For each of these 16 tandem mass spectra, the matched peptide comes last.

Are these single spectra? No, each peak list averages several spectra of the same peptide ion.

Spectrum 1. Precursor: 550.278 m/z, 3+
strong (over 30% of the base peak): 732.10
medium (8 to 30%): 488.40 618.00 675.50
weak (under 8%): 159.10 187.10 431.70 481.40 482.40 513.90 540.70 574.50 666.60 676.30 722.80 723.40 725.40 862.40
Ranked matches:
1. SVLDSWVHHEANVR 99%
Modified residues: none
Peak identities: y12++ 732.10, y11++ 675.50, y10++ 618.00, y12+++ 488.40, y12-H2O+++ 482.40, y12-H2O++ 722.80, b2 187.10, y8++ 481.40, y9++ 574.50, y6 725.40, y7 862.40

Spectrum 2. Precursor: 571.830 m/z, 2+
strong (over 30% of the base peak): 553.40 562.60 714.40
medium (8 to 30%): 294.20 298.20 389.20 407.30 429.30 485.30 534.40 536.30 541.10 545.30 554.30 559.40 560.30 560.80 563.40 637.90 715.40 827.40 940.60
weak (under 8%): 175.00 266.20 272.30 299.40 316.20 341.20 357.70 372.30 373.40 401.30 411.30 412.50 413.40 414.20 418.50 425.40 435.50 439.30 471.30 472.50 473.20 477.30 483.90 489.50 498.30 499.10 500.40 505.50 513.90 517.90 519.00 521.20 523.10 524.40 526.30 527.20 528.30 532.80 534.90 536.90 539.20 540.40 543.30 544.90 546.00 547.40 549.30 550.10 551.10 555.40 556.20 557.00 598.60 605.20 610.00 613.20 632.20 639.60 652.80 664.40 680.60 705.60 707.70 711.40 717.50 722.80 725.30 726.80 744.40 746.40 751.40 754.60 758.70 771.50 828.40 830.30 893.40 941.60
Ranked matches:
1. TTILPAGASVGR 99%
Modified residues: none
Peak identities: y8 714.40, precursor-H2O++ 562.60, y8 M+1 715.40, b4 429.30, b3-H2O 298.20, y9 827.40, y10 940.60, b4-H2O 411.30, b3 316.20, b5 526.30, y9 M+1 828.40, y6-H2O 528.30, y10 M+1 941.60, a5 498.30

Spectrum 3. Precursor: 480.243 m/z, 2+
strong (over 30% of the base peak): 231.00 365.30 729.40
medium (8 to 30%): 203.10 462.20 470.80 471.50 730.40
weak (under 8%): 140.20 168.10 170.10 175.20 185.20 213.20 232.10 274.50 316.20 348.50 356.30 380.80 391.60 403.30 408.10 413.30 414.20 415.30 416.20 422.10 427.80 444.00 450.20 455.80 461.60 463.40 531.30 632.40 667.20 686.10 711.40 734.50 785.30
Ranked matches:
1. TEPTQEVR 99%
Modified residues: none
Peak identities: y6 729.40, y6++ 365.30, b2 231.00, precursor-H2O++ 471.50, a2 203.10, y6 M+1 730.40, y6-H2O++ 356.30, y5 632.40

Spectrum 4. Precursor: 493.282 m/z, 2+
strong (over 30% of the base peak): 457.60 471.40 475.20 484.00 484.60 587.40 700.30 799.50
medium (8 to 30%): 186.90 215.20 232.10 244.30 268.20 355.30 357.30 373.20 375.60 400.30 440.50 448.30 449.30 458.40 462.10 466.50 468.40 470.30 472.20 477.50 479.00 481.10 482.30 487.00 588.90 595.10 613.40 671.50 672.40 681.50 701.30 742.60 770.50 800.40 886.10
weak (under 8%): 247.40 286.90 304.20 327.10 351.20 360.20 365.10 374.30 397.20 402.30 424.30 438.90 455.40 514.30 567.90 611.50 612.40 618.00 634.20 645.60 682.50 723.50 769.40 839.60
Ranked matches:
1. VSVLDVEPK 99%
Modified residues: none
Peak identities: precursor-H2O++ 484.00, y7 799.50, y6 700.30, y5 587.40, y7 M+1 800.40, y7++ 400.30, b3-H2O 268.20, y3 373.20, b2 186.90, y6 M+1 701.30, b6 613.40, y2 244.30, b5 514.30, y3 M+1 374.30

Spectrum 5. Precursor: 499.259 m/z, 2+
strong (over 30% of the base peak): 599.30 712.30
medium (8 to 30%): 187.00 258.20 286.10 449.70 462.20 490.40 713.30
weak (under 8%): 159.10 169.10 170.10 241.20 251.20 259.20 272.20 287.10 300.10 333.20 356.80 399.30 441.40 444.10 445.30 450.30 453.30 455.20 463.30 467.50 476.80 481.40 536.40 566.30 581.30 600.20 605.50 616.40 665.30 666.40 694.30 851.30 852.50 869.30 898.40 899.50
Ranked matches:
1. VWIHEGEK 99%
Modified residues: none
Peak identities: y6 712.30, y5 599.30, b2 286.10, y6 M+1 713.30, y7++ 449.70, a2 or y2-H2O 258.20, precursor-H2O++ 490.40, y4 462.20, b7 851.30, y5 M+1 600.20, y7 898.40, y3 333.20, b5 665.30, y6++ 356.80, y5-H2O 581.30, b4 536.40, b3 399.30, y4 M+1 463.30, y4-H2O 444.10, y7 M+1 899.50, imm W 159.10, b5 M+1 666.40

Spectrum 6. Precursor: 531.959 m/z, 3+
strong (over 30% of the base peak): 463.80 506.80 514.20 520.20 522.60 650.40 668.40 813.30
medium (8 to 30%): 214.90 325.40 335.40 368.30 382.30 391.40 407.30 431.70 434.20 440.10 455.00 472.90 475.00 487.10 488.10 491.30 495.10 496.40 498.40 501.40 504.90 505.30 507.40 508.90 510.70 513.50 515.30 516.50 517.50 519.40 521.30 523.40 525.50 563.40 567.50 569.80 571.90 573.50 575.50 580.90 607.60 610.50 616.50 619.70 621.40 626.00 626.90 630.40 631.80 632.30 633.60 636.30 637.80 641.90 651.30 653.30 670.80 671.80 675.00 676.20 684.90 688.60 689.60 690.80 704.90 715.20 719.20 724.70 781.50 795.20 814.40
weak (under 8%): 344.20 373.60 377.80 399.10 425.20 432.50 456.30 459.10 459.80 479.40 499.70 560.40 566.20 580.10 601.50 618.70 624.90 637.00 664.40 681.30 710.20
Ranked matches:
1. WVIGLVLYTGSETR 90%
Modified residues: none
Peak identities: y6 650.40, y7 813.30, y8++ 463.80, b9-H2O++ 514.20, b6 668.40, y7++ 407.30, y6 M+1 651.30, y9++ 513.50, y7 M+1 814.40, b7++ 391.40, b8++ 472.90, b7 781.50, y10++ 569.80, b3 399.10, b4 456.30

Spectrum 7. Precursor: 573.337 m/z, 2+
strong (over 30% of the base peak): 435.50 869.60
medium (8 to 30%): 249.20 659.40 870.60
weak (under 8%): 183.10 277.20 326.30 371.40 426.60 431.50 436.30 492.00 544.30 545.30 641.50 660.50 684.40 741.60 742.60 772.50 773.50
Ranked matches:
1. YIPLDLRQK 99%
Modified residues: none
Peak identities: y7++ 435.50, y7 869.60, y7 M+1 870.60, y5 659.40, a2 249.20, y4 544.30, y6 772.50, y5 M+1 660.50, b2 277.20, y4 M+1 545.30, y6 M+1 773.50

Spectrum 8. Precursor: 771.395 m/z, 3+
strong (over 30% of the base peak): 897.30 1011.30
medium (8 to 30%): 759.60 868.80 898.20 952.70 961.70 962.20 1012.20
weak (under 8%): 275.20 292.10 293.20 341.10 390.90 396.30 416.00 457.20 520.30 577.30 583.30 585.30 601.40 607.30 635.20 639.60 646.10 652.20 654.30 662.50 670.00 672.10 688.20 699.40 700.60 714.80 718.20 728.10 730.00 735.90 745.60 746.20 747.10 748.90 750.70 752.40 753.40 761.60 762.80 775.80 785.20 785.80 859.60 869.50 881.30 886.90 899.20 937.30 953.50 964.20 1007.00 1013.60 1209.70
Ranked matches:
1. YQVEGWPENPVDIFIQHLK 99%
Modified residues: none
Peak identities: y17++ 1011.30, y15++ 897.30, y16++ 961.70, y16-H2O++ 952.70, y14++ 868.80, b2 292.10, y10 1209.70, y8 1013.60, y11++ 662.50, y14-H2O++ 859.60

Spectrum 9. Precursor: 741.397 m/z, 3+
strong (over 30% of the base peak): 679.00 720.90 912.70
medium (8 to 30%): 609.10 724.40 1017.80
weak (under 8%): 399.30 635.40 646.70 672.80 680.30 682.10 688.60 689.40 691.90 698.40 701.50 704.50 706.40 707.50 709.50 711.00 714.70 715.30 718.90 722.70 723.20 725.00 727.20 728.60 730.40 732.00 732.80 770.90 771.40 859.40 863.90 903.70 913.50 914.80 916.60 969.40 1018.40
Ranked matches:
1. TSPLPSVSAGQSHINIVTASGAK 90%
Modified residues: none
Peak identities: y21+++ 679.00, y19++ 912.70, y21++ 1017.80, y19+++ 609.10, y16++ 770.90, y14++ 691.90, y18++ 863.90, b4 399.30

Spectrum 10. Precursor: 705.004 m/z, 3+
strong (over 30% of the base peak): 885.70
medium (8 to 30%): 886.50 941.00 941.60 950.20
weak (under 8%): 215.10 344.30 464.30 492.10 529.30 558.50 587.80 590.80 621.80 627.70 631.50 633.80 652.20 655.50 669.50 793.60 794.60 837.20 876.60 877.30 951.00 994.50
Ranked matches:
1. TLEPSPVSPYDESSDAYKK 90%
Modified residues: none
Peak identities: y16++ 885.70, y17++ 950.20, y17-H2O++ 941.00, y15+++ 558.50, y17+++ 633.80, y16+++ 590.80, b3 344.30, y16-H2O++ 876.60, b2 215.10, y15++ 837.20, y14+++ 529.30, y11++ 652.20

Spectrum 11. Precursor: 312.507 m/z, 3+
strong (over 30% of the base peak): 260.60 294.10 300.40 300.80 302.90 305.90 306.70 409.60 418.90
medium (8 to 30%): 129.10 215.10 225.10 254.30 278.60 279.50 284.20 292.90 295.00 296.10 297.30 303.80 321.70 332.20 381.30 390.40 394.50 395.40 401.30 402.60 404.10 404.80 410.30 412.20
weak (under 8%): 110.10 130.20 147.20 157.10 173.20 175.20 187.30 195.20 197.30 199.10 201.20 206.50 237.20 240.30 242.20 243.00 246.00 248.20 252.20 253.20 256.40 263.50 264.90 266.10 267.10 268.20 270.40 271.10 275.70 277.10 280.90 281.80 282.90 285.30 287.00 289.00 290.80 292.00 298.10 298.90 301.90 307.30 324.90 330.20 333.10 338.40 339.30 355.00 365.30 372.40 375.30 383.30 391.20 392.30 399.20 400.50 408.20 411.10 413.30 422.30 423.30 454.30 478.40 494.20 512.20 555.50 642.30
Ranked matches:
1. VGHSTGHLK 99%
Modified residues: none
Peak identities: precursor-H2O+++ 306.70, y8++ 418.90, y7+++ or y2 260.60, b3 294.10, y7++ 390.40, b4 381.30, y5++ 278.60, y6+++ 215.10, y6++ 321.70, a2 or y1-H2O 129.10, b2 157.10, imm H 110.10, y5 555.50, y1 147.20

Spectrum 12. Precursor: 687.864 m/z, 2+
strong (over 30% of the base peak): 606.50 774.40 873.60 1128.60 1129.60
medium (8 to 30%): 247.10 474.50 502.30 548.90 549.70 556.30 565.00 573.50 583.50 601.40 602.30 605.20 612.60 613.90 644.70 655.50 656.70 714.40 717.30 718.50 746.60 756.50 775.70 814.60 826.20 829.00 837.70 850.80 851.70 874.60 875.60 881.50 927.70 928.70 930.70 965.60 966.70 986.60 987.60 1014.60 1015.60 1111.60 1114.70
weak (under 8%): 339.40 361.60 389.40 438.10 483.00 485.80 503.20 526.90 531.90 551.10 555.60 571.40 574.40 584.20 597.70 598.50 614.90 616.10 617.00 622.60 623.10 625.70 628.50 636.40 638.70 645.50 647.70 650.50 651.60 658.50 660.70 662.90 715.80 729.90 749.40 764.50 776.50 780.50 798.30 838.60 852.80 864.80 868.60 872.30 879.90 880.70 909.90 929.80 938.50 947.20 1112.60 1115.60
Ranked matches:
1. YPQLVGRLSNPM 99%
Modified residues: none
Peak identities: b10 1128.60, y7 774.40, y8 873.60, b10 M+1 1129.60, y11++ 606.50, y2 247.10, y9 986.60, b5 601.40, y8 M+1 874.60, b9 1014.60, b10++ 565.00, y10 1114.70, b8 927.70, b4 502.30, b10-NH3 1111.60, y9 M+1 987.60, b7 814.60, y6 717.30, b9 M+1 1015.60, b8 M+1 928.70, b5 M+1 602.30, b6 658.50, b10-NH3 M+1 1112.60, y10 M+1 1115.60

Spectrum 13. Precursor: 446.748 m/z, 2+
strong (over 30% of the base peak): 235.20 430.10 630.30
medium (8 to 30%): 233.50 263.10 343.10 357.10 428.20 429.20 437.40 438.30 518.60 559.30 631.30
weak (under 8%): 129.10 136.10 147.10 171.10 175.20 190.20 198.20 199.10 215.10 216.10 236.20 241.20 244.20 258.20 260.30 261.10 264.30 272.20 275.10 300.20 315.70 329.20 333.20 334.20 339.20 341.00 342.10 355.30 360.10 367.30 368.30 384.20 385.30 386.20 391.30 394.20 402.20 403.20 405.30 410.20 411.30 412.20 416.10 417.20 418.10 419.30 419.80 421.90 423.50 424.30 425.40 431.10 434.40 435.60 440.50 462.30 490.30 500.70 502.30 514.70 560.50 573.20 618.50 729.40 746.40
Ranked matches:
1. YVAGVQQK 99%
Modified residues: none
Peak identities: y6 630.30, a2 235.20, b2 263.10, y5 559.30, y6 M+1 631.30, b3 334.20, y3 403.20, b5 490.30, y6++ 315.70, y4 502.30

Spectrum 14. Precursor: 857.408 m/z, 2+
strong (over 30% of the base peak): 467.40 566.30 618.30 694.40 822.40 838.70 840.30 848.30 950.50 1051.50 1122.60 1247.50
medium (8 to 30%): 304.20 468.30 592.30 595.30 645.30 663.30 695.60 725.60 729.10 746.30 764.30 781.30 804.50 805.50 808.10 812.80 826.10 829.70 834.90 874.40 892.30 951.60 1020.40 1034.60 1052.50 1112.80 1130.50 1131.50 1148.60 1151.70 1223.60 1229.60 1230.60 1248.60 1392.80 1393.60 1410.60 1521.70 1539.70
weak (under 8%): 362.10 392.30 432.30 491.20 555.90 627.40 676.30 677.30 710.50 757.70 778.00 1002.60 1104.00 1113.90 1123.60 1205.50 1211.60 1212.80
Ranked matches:
1. VFDETATQQQVYER 99%
Modified residues: none
Peak identities: y3 467.40, b11 1247.50, y8 1051.50, y6 822.40, y5 694.40, precursor-H2O++ 848.30, y9 1122.60, y7 950.50, y4 566.30, b11-H2O 1229.60, y10 1223.60, b12 1410.60, b9 1020.40, y8 M+1 1052.50, b11 M+1 1248.60, y6-H2O 804.50, b10 1148.60, b7-H2O 746.30, y13++ 808.10, b8-H2O 874.40, b5 592.30, b8 892.30, b6 663.30, b13 1539.70, b10-NH3 1131.50, y7 M+1 951.60, y2 304.20, y5 M+1 695.60, b12-NH3 1393.60, b7 764.30, b13-H2O 1521.70, y3 M+1 468.30, b10-H2O 1130.50, b6-H2O 645.30, y6-H2O M+1 805.50, y10-H2O 1205.50, b9-H2O 1002.60, y5-NH3 677.30, b3 362.10, b4 491.20, y5-H2O 676.30, y9 M+1 1123.60

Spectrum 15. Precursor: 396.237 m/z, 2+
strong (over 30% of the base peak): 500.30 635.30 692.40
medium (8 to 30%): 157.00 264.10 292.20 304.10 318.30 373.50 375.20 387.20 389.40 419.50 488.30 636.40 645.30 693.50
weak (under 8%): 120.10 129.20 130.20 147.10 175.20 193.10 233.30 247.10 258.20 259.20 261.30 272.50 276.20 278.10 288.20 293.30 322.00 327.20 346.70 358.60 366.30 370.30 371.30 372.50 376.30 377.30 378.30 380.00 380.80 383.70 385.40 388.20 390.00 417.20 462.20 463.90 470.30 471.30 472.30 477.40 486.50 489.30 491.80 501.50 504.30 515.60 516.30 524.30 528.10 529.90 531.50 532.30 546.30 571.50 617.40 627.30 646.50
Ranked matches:
1. VGFIVEK 99%
Modified residues: none
Peak identities: y5 635.30, y6 692.40, y4 488.30, y3 375.20, b6 645.30, b2 157.00, precursor-H2O++ 387.20, y5++ 318.30, b3 304.10, y5 M+1 636.40, y6 M+1 693.50, b4 417.20, y1 147.10, y4-H2O 470.30, imm F 120.10, b5 516.30, y2-H2O 258.20, b6-H2O 627.30, y4 M+1 489.30, y3 M+1 376.30

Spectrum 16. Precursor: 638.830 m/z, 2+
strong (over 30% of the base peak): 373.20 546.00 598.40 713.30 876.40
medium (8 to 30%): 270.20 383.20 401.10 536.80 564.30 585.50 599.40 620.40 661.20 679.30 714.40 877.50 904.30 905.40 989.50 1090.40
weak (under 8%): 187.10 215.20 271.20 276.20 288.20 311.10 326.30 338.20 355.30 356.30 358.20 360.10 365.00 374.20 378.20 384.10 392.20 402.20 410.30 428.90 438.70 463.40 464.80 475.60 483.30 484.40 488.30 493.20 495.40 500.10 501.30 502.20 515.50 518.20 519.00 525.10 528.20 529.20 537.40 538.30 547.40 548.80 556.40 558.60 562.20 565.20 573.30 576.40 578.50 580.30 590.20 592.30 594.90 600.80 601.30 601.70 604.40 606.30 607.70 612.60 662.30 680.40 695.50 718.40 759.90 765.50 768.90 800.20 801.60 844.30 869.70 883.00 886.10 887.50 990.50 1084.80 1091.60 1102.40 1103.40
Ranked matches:
1. SVTLYDPQPTR 99%
Modified residues: none
Peak identities: y5 598.40, y7 876.40, y6 713.30, y9++ 546.00, y3 373.20, y7 M+1 877.50, b6 679.30, b8 904.30, y5 M+1 599.40, b4-H2O 383.20, y6 M+1 714.40, y9 1090.40, y8 989.50, b5 564.30, b6-H2O 661.20, b3-H2O 270.20, y9-H2O++ 536.80, b4 401.10, b8 M+1 905.40, b3 288.20, y8 M+1 990.50, y9 M+1 1091.60, b6 M+1 680.40, y3 M+1 374.20, y4 501.30, b5 M+1 565.20, b4-H2O M+1 384.10, b2 187.10, b6-H2O M+1 662.30, y5-H2O 580.30, b4 M+1 402.20, y7++ 438.70

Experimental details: Species: Schizosaccharomyces pombe. The fragmentation method was CID. Low-resolution MS/MS; allow 0.5 m/z on fragment masses.